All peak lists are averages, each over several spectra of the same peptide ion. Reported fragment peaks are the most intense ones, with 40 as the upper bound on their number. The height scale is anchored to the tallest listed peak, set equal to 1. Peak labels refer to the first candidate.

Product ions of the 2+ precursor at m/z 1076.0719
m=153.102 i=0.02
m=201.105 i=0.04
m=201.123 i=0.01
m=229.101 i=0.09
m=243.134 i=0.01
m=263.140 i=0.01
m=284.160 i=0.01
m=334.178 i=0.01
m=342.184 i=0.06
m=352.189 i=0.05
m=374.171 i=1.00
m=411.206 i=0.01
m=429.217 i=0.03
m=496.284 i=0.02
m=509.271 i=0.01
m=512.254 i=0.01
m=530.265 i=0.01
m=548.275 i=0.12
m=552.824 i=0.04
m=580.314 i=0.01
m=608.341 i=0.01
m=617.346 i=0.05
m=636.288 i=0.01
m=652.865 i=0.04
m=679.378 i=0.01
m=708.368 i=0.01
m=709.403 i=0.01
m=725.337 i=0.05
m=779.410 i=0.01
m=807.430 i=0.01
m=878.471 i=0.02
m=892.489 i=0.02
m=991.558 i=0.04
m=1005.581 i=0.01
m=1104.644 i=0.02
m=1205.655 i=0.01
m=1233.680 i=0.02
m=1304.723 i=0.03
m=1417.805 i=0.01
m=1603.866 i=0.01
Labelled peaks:
y5	548.275
b3	284.160
b6	608.341
b7	679.378
b8	807.430
b9	878.471
b10	991.558
b11	1104.644
b12	1233.680
b13	1304.723
b14	1417.805
b16	1603.866
y5-H2O	530.265
Interpretation: VPSNPIAQALLEALGEPMLST
Est. probability: 99%
Modified residues: none | Chemical formula: C95H159N23O31S | Share of listed intensity explained: 16% | Bond coverage: 11 of 20 | From protein: Uncharacterized protein YciO (yciO, P0AFR4) | Location: 123-143

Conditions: Sampled organism(s): Escherichia coli. Ion dissociation was performed by HCD.